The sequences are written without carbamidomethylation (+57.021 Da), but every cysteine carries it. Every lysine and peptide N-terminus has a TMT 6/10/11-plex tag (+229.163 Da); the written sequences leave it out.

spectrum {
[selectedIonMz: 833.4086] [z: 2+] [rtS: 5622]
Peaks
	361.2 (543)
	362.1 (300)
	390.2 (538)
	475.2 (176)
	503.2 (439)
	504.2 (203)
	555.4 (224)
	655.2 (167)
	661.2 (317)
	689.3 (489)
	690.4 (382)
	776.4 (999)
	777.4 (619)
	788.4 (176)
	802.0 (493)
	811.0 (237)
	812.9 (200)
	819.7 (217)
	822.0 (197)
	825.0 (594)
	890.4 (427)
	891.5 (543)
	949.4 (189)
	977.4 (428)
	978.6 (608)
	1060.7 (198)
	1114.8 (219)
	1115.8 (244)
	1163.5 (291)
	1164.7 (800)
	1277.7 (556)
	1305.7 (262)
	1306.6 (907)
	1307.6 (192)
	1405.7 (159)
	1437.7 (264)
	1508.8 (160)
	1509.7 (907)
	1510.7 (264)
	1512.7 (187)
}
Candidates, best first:
- CLWSPWMDVSR (prob. 99%)
Mods: only the fixed ones | Molecular formula: C72[13C]4H113N18[15N]O19S2 | Share of listed intensity explained: 36% | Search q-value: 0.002 | From protein: Mucin-5AC (MUC5AC, P98088) | Organism: Homo sapiens | Observed mass: 1664.803 Da
Peak labels: y3 = 361.2; b1 = 390.2; a2 = 475.2; b2 = 503.2; a3 = 661.2; b3 = 689.3; b4 = 776.4; b4 isotope = 777.4; y7 = 890.4; y8 = 977.4; y9 = 1163.5; b8 = 1305.7

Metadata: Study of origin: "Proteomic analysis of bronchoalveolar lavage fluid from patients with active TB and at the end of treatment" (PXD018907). Sample organism: Homo sapiens. Experimental condition: material: bronchoalveolar lavage fluid supernatant; mixed groups: active TB pretreatment and end of treatment in one TMT set; extract: albumin and IgG depleted, C18 StageTip fractionated peptides; fraction: fraction 7. Digestion was done with trypsin. Instrument used: Orbitrap Fusion Lumos. Fragmentation used: CID. The fragment scans are low resolution (about ±0.5 m/z).